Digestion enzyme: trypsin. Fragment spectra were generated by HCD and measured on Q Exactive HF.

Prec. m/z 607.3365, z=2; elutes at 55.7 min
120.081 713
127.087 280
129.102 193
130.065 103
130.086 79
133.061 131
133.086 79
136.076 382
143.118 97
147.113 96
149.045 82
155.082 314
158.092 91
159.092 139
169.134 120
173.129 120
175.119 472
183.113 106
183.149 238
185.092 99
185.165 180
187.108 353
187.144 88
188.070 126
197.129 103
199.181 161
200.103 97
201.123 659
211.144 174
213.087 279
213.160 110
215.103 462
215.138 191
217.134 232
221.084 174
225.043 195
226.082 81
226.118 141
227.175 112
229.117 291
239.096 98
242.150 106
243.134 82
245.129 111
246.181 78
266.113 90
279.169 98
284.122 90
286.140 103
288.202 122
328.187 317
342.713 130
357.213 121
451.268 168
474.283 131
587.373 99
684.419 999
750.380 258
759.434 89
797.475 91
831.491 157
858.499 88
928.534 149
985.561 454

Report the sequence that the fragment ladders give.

The precursor ion at m/z 607.3365 carries charge 2+, so its neutral mass is 1212.658 Da.

y ladder from the C-terminus, baseline water + proton = 19.018:
y1 175.119: +156.101 = R
y2 288.202: +113.083 = L/I
y3 474.283: +186.081 = W
y4 587.373: +113.090 = L/I
y5 684.419: +97.046 = P
y6 831.491: +147.072 = F
y7 928.534: +97.043 = P
y8 985.561: +57.027 = G
From: last y ion; to: whole peptide (MH+); difference: 228.10 = tentatively D + L/I, or E + V, or M + P, or N + N, order unknown

From a start of one proton (1.007), the b ions read from the N-terminal end:
b2 229.117: +228.110 = tentatively D + L/I, or E + V, or M + P, order unknown
b3 286.140: +57.023 = G

From these steps alone: [gap 228.110]GPFPLWLR. L stands for leucine or isoleucine, which have the same mass.

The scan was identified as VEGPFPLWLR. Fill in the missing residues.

VE accounts for the 228.110 gap (calc. 228.111).
Its calculated mass is 1212.666 Da, and the precursor gives 1212.658.

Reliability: 0.90
Ions assigned:
y(1)	175.119
y(2)	288.202
y(3)	474.283
y(4)	587.373
y(5)	684.419
y(5) 2+	342.713
y(6)	831.491
y(7)	928.534
y(8)	985.561
b(2)	229.117
b(3)	286.140
y(1)-NH3	158.092
a(2)	201.123
int(EGP-H2O)	266.113
int(EGP)	284.122
imm(F)	120.081
imm(W)	159.092